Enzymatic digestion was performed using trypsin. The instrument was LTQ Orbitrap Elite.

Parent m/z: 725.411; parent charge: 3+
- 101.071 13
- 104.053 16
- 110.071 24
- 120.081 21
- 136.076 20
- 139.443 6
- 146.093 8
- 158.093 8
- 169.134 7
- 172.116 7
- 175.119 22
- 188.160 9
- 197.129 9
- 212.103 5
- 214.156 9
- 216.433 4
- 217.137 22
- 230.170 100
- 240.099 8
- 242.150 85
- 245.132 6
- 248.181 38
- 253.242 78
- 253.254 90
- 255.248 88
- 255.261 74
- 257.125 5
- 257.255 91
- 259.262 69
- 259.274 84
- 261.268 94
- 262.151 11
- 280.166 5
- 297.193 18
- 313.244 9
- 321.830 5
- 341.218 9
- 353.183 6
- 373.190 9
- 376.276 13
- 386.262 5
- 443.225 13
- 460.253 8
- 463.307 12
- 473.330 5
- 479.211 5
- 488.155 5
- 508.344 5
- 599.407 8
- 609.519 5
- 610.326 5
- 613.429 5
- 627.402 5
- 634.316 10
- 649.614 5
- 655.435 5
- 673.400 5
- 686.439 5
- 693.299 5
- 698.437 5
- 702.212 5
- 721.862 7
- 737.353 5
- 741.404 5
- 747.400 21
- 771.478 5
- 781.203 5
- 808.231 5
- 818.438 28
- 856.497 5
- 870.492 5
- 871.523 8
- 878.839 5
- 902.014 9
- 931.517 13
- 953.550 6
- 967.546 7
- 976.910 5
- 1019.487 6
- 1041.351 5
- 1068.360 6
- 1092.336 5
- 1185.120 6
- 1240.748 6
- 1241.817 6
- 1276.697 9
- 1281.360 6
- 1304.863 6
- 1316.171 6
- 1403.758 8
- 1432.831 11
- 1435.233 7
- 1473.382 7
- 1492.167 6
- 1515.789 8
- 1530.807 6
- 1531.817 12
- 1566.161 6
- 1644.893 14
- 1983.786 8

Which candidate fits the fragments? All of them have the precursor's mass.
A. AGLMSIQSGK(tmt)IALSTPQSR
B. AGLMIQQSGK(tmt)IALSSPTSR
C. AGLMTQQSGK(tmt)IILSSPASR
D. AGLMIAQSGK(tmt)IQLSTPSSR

Option B: AGLMIQQSGK(tmt)IALSSPTSR.

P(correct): 0.99
Annotation: 101.071 (a2+), 104.053 (Imm-M), 158.093 (y1-NH3+), 175.119 (y1+), 214.156 (a3+), 230.170 (whole tag), 242.150 (b3+), 262.151 (y2+), 373.190 (b4+), 443.225 (y4-NH3+), 460.253 (y4+), 634.316 (y6+), 673.400 (y11++), 747.400 (y7+), 818.438 (y8+), 931.517 (y9+), 1432.831 (y12+)